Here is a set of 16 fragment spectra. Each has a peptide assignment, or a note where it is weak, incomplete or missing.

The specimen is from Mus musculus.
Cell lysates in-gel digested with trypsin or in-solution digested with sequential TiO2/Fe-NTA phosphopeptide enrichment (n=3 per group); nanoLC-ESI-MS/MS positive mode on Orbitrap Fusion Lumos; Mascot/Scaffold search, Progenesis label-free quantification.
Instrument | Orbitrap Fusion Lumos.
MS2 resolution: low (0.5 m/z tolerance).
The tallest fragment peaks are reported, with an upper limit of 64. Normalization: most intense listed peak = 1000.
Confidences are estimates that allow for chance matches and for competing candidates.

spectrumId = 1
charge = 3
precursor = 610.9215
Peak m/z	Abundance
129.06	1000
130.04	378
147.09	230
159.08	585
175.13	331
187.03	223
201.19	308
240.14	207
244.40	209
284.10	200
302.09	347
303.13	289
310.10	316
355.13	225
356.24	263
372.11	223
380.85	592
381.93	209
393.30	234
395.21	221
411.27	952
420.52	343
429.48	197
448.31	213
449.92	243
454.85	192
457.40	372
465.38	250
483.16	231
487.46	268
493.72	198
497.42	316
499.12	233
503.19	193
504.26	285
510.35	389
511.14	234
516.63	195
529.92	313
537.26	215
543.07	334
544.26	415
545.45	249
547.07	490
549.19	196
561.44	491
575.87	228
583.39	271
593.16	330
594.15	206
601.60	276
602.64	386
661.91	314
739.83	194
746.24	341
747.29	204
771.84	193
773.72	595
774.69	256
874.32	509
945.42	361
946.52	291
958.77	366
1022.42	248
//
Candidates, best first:
  SVSHGS[Phospho]NHAQNAEEQR	0.75
  SVS[Phospho]HGSNHAQNAEEQR	0.20
Labelled peaks (top candidate): 159.08: a2+ | 175.13: y1+ | 187.03: b2+ | 411.27: b4+ | 510.35: b14+++ | 537.26: b6-H3PO4+ | 549.19: y14+++ | 561.44: y4+ | 661.91: y12-H3PO4++ | 746.24: y6+ | 747.29: y6+ 13C | 874.32: y7+ | 945.42: y8+

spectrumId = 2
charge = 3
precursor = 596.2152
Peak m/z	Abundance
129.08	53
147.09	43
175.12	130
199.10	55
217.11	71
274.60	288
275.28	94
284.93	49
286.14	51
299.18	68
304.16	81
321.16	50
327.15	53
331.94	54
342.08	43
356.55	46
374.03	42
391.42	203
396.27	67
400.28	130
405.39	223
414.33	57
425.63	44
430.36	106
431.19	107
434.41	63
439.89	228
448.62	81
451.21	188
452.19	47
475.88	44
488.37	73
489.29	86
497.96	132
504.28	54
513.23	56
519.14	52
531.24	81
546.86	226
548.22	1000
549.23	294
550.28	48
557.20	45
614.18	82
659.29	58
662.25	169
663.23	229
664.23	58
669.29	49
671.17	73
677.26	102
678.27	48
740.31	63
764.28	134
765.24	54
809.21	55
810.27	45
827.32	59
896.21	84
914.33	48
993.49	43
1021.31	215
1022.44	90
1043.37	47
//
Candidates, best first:
  ERSDS[Phospho]GGS[Phospho]SSEPFER	0.25
  ERSDS[Phospho]GGSS[Phospho]SEPFER	0.25
  ERS[Phospho]DSGGS[Phospho]SSEPFER	0.15
  ERS[Phospho]DSGGSS[Phospho]SEPFER	0.15
Labelled peaks (top candidate): 175.12: y1+ | 274.60: y4++ | 304.16: y2+ | 356.55: b6++ | 451.21: y3+ | 452.19: y3+ 13C | 489.29: y9-H3PO4++ | 531.24: y4-NH3+ | 546.86: b10-H2O++ | 548.22: y4+ | 549.23: y4+ 13C | 557.20: b5-H3PO4+ | 614.18: b6-H3PO4+ | 671.17: b7-H3PO4+ | 677.26: y5+ | 678.27: y5+ 13C | 764.28: y6+ | 765.24: y6+ 13C

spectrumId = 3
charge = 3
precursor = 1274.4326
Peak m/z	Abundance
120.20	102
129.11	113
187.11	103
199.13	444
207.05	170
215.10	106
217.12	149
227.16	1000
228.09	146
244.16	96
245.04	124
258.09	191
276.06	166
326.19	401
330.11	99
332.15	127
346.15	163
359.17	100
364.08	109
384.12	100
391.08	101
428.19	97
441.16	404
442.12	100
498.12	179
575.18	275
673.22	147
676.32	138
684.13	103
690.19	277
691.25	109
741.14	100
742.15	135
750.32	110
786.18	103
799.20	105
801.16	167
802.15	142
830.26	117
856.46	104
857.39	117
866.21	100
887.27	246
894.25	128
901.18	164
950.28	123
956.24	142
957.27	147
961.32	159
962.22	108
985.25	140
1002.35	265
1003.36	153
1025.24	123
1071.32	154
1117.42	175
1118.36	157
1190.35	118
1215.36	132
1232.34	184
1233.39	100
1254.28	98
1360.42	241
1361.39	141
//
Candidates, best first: none found

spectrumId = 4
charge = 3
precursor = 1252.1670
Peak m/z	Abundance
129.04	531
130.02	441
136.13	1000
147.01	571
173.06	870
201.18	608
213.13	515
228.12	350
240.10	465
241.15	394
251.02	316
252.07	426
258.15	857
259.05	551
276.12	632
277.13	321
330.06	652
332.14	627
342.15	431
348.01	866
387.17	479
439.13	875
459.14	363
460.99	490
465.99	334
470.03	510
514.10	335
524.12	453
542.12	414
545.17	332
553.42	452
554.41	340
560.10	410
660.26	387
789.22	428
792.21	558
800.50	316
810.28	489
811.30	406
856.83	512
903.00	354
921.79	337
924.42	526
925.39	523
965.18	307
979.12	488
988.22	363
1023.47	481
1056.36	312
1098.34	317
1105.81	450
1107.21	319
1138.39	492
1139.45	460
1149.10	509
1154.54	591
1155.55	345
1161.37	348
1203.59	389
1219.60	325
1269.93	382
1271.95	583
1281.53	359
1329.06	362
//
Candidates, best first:
  SLEETLHNVDLS[Phospho]S[Phospho]DDELPRDEEALEDS[Phospho]AEEK	0.99
Precursor error: +1.3 ppm
Labelled peaks: 129.04: y1-H2O+ | 147.01: y1+ | 173.06: a2+ | 201.18: b2+ | 276.12: y2+ | 330.06: b3+ | 459.14: b4+ | 545.17: y5-H3PO4+ | 560.10: b5+ | 660.26: y6-H3PO4+ | 789.22: y7-H3PO4+ | 810.28: b7+ | 924.42: b8+ | 1023.47: b9+ | 1138.39: b10+ | 1203.59: b30+++ or y20-H3PO4++ | 1219.60: p-H3PO4+++

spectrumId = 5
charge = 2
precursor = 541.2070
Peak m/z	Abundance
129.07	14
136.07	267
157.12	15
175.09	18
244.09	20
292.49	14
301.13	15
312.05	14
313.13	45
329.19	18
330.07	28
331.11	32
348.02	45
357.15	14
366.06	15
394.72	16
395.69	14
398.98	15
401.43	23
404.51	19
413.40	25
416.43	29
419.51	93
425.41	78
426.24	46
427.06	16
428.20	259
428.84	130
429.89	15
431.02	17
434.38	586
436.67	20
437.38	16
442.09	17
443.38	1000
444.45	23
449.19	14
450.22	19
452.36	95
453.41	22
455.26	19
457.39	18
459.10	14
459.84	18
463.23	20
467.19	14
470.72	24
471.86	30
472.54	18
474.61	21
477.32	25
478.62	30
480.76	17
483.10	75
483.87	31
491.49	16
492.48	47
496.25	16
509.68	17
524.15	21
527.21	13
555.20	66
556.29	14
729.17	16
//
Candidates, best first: no confident match

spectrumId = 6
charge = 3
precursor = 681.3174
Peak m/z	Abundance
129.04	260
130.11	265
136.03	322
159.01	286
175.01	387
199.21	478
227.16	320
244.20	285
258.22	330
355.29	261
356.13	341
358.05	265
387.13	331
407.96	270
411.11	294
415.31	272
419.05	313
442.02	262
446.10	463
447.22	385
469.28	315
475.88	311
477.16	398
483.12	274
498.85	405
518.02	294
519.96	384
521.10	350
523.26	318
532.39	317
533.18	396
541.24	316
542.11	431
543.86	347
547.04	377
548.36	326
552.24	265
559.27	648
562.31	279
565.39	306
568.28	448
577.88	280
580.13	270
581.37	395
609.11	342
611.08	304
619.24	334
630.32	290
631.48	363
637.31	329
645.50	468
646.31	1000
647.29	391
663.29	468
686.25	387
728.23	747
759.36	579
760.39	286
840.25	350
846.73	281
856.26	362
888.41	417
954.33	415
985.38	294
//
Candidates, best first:
  SRS[Phospho]TSEPEEAELSLSLAR	0.60
  SRSTS[Phospho]EPEEAELSLSLAR	0.20
  SRST[Phospho]SEPEEAELSLSLAR	0.10
  S[Phospho]RSTSEPEEAELSLSLAR	0.05
Labelled peaks (top candidate): 175.01: y1+ | 244.20: b2+ | 411.11: b3+ | 446.10: y4+ | 542.11: b9++ | 559.27: y5+ | 577.88: b10++ | 609.11: y11++ | 630.32: b6-H3PO4+ | 646.31: y6+ | 647.29: y6+ 13C | 728.23: b6+ | 759.36: y7+ | 760.39: y7+ 13C | 856.26: b8-H3PO4+ | 888.41: y8+ | 954.33: b8+ | 985.38: b9-H3PO4+

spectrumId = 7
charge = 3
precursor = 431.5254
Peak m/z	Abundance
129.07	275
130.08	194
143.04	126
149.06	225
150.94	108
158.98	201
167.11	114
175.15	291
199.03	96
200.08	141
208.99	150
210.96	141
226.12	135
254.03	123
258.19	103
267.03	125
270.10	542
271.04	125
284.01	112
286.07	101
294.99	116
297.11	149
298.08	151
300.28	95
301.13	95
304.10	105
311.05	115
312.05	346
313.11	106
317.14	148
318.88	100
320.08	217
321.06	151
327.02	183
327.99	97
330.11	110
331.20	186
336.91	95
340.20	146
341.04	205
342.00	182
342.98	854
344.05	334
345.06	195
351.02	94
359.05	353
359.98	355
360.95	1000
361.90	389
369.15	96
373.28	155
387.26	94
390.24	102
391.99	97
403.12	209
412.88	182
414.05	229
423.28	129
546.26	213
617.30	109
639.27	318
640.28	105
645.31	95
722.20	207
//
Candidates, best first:
  GAAATTT[Phospho]PTEHR	0.60
  GAAAT[Phospho]TTPTEHR	0.20
  GAAATT[Phospho]TPTEHR	0.10
  GAAATTTPT[Phospho]EHR	0.10
Labelled peaks (top candidate): 129.07: b2+ | 175.15: y1+ | 200.08: b3+ | 312.05: y2+ | 639.27: y5+ | 640.28: y5+ 13C

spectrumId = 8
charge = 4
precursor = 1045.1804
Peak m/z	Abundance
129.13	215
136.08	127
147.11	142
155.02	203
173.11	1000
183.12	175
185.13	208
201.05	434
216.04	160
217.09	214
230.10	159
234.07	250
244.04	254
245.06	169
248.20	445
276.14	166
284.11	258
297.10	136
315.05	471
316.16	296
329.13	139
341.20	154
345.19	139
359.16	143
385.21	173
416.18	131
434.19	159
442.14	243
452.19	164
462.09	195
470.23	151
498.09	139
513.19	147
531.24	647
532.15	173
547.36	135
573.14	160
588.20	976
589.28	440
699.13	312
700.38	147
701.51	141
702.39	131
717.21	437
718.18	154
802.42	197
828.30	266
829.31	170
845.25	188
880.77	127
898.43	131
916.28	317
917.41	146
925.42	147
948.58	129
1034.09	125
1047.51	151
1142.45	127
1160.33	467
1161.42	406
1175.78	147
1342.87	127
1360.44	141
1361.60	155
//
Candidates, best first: not identified

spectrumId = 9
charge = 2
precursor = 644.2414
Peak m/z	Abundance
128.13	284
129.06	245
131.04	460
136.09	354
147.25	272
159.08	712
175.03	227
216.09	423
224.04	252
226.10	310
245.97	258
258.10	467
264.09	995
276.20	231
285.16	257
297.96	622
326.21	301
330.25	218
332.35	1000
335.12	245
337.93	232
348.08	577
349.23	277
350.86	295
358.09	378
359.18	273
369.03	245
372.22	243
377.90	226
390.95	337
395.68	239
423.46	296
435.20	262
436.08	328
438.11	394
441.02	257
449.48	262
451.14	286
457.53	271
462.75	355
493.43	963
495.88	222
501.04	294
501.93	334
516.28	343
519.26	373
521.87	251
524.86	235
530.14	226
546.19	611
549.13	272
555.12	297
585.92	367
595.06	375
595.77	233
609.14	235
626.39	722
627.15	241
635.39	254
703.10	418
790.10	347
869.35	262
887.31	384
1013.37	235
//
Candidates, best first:
  SAGSPSS[Phospho]DQDEK	0.60
  SAGSPS[Phospho]SDQDEK	0.35
  SAGS[Phospho]PSSDQDEK	0.05
Labelled peaks (top candidate): 131.04: a2+ | 147.25: y1+ | 159.08: b2+ | 216.09: b3+ | 276.20: y2+ | 285.16: b4-H2O+ | 372.22: a5+ | 390.95: y3+ | 395.68: y7-H3PO4++ | 493.43: y8++ | 516.28: y10-H3PO4++ | 519.26: y4+ | 595.06: p-H3PO4++ | 635.39: p-H2O++ | 887.31: y8-H3PO4+

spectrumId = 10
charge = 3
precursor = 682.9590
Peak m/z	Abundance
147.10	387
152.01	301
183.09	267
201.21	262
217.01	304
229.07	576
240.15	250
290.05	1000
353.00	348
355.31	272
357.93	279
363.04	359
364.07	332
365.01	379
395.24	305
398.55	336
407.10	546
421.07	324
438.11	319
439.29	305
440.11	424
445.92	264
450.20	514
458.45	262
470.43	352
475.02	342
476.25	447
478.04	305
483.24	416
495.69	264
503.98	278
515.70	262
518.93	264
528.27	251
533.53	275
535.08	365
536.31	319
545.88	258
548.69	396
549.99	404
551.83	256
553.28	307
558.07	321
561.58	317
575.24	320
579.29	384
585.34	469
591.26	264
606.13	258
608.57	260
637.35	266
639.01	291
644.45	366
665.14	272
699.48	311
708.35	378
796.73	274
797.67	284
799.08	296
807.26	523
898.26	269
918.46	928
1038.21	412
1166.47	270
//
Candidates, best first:
  IDEIS[Phospho]DKETEVEESSEK	0.70
  IDEISDKET[Phospho]EVEESSEK	0.30
Labelled peaks (top candidate): 147.10: y1+ | 229.07: b2+ | 363.04: y3+ | 450.20: y4+ | 579.29: y5+ | 639.01: y11-H2O++ | 708.35: y6+ | 807.26: y7+ | 1166.47: y10+

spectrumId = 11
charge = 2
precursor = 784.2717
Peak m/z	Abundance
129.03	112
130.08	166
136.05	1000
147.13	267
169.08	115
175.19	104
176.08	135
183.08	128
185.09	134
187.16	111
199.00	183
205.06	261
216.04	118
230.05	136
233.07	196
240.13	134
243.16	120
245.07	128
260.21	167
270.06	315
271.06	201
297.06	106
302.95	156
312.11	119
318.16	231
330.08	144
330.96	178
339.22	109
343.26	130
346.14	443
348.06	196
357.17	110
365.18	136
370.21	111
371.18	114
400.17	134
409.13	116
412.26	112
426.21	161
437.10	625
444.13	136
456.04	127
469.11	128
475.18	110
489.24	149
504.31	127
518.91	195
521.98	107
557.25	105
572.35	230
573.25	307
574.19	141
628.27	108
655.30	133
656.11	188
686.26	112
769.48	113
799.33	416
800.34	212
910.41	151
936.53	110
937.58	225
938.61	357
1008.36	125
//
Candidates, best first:
  S[Phospho]YLEGS[Phospho]S[Phospho]DTQLK	0.95
Precursor error: -0.3 ppm
Labelled peaks: 130.08: y1-NH3+ | 136.05: immonium Y | 147.13: y1+ | 233.07: b2-H3PO4+ | 243.16: y2-NH3+ | 260.21: y2+ | 330.96: b2+ | 346.14: b3-H3PO4+ | 426.21: b3-H2O+ | 444.13: b3+ | 475.18: b4-H3PO4+ | 489.24: y4+ | 573.25: b4+ | 574.19: b4+ 13C

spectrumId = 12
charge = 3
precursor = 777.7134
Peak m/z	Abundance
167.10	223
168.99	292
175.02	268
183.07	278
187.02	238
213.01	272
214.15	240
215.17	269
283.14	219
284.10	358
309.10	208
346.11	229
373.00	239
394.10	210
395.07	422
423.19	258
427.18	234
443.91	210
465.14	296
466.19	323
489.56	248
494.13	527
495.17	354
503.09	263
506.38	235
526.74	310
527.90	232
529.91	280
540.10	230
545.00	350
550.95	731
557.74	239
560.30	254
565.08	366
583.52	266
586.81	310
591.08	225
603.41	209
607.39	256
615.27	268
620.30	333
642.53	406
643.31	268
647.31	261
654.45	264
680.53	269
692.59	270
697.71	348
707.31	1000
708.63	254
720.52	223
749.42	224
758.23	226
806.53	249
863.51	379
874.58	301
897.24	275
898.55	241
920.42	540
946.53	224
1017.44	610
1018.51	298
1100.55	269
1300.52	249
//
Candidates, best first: no reliable match

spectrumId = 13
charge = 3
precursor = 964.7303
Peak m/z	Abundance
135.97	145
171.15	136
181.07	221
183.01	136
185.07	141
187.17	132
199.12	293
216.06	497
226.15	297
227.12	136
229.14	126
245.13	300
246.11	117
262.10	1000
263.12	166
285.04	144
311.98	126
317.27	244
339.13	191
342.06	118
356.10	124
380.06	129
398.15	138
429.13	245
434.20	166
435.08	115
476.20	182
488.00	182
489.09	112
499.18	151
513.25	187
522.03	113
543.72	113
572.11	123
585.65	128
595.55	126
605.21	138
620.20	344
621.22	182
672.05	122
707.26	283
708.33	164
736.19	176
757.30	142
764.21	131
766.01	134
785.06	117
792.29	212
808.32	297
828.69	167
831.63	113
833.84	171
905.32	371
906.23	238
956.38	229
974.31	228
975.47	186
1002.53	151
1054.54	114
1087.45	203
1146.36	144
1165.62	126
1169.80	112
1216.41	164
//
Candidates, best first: not identified

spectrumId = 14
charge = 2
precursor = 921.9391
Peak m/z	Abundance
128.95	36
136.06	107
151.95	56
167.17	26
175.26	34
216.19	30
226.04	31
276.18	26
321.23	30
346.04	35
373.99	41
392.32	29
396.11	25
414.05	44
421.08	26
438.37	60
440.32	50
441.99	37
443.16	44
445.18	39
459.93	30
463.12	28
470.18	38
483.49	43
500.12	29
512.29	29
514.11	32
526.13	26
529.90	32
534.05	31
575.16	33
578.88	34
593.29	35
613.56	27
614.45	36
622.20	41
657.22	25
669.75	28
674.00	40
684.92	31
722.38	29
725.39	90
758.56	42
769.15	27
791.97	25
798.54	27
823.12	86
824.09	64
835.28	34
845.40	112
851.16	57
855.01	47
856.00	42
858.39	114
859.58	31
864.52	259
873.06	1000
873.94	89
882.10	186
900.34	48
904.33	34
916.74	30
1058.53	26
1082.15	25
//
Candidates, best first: unidentified

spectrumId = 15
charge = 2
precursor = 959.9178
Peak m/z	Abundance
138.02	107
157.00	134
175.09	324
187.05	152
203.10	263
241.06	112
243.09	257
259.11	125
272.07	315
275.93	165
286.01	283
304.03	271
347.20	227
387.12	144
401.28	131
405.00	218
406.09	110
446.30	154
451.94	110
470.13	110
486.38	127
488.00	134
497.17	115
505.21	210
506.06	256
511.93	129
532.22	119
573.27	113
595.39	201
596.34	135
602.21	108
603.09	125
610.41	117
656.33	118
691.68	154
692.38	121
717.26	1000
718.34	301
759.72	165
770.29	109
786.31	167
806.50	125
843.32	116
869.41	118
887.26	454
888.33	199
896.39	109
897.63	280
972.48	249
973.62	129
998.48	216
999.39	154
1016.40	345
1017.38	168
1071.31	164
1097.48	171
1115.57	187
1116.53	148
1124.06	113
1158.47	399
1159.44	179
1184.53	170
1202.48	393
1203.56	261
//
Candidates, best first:
  SDSDTLSVETS[Phospho]PSSVATR	0.55
  SDSDTLSVETSPSS[Phospho]VATR	0.25
  SDSDTLSVETSPS[Phospho]SVATR	0.20
Labelled peaks (top candidate): 157.00: y1-H2O+ | 175.09: y1+ or a2+ | 203.10: b2+ | 259.11: y2-NH3+ | 272.07: b3-H2O+ | 275.93: y2+ | 347.20: y3+ | 387.12: b4-H2O+ | 405.00: b4+ | 446.30: y4+ | 488.00: b5-H2O+ | 506.06: b5+ | 717.26: y7+ | 718.34: y7+ 13C | 786.31: y8-H3PO4+ | 887.26: y9-H3PO4+ | 888.33: y9-H3PO4+ 13C | 1016.40: y10-H3PO4+ | 1115.57: y11-H3PO4+ | 1116.53: y11-H3PO4+ 13C | 1184.53: b11-H2O+ | 1202.48: b11+ or y12-H3PO4+

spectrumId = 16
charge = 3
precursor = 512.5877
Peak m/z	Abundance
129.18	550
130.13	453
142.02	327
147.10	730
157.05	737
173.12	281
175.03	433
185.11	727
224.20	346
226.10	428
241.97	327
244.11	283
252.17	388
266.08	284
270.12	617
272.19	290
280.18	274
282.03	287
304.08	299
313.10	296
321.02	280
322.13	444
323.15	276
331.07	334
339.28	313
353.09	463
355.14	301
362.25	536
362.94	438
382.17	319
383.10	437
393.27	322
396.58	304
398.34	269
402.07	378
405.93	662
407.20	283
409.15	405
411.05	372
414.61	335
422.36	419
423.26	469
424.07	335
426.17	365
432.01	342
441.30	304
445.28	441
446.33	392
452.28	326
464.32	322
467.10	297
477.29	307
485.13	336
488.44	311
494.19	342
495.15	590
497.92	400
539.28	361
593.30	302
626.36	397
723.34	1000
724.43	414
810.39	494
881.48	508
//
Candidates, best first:
  SSS[Phospho]SLLASPSHIAAK	0.30
  SS[Phospho]SSLLASPSHIAAK	0.20
  SSSS[Phospho]LLASPSHIAAK	0.20
  S[Phospho]SSSLLASPSHIAAK	0.20
Labelled peaks (top candidate): 147.10: y1+ | 175.03: b2+ | 244.11: b3-H3PO4+ | 272.19: y3-NH3+ | 331.07: b4-H3PO4+ | 362.25: y7++ | 398.34: b8-H2O++ | 405.93: y8++ | 407.20: b8++ or b9-H3PO4++ | 441.30: y9++ | 497.92: y10++ | 539.28: y5+ | 626.36: y6+ | 723.34: y7+ | 724.43: y7+ 13C | 810.39: y8+ | 881.48: y9+